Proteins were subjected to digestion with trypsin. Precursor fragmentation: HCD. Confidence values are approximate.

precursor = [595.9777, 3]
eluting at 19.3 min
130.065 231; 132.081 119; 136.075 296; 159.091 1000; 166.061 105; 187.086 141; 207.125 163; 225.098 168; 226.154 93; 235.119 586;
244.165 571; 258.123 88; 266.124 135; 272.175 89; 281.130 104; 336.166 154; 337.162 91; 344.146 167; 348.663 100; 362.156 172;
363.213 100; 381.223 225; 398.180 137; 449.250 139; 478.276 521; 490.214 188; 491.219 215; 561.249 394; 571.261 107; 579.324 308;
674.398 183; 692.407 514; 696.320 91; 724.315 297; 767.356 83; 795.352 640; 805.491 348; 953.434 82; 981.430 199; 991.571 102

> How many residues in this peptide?
Peptide length = 15 residues.

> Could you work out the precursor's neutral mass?
Take the m/z, subtract 1.00728, multiply what remains by 3, and you get 1784.911 Da.

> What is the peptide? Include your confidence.
SHHQAYAWLLTPHPK
Certainty: secure, 99%

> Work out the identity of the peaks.
136.075 -> imm. Y, 159.091 -> imm. W, 207.125 -> internal PH-CO, 225.098 -> b2, 226.154 -> y2-H2O, 235.119 -> internal PH, 244.165 -> y2, 258.123 -> internal AW, 266.124 -> internal HQ, 281.130 -> b5(2+), 336.166 -> internal TPH, 337.162 -> internal HQA, 344.146 -> b3-H2O, 362.156 -> b3, 363.213 -> y3-H2O, 381.223 -> y3, 398.180 -> b7(2+), 449.250 -> internal LTPH, 478.276 -> y4, 490.214 -> b4, 491.219 -> b8(2+), 561.249 -> b5, 579.324 -> y5, 674.398 -> y6-H2O, 692.407 -> y6, 696.320 -> a6, 724.315 -> b6, 767.356 -> a7, 795.352 -> b7, 805.491 -> y7, 953.434 -> a8, 981.430 -> b8, 991.571 -> y8

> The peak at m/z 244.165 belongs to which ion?
The peak at m/z 244.165 belongs to y2, i.e. the last 2 residues (PK), charge 1+.